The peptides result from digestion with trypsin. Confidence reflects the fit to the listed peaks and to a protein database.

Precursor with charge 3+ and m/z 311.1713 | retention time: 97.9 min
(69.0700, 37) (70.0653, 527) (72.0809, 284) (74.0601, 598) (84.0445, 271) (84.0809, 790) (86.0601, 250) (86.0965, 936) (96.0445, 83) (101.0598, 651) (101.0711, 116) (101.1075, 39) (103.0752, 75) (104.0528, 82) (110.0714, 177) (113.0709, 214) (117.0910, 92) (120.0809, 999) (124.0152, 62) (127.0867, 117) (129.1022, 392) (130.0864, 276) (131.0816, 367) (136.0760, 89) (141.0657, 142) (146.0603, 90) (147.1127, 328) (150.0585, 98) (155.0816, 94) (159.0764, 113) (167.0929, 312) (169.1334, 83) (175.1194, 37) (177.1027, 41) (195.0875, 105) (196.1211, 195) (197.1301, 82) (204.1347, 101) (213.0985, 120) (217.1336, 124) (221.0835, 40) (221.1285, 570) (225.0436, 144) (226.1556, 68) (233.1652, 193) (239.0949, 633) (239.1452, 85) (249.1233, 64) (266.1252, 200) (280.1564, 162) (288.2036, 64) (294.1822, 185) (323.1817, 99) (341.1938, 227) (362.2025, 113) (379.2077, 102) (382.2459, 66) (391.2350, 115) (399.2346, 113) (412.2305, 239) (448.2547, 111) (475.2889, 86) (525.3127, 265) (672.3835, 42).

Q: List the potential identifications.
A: GTTFLAH[Carbamidomethyl]K
Estimated confidence: 90%
Other possibilities: -

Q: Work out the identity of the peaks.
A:
  74.06 y1++
  84.08 K-NH3 immonium
  86.10 L/I immonium
  101.11 K immonium
  110.07 H immonium
  120.08 F immonium
  129.10 y1-H2O
  130.09 y1-NH3
  131.08 a2
  141.07 b2-H2O
  147.11 y1
  159.08 b2
  323.18 y2-H2O
  341.19 y2
  379.21 int(LAH[Carbamidomethyl])
  412.23 y3
  525.31 y4
  672.38 y5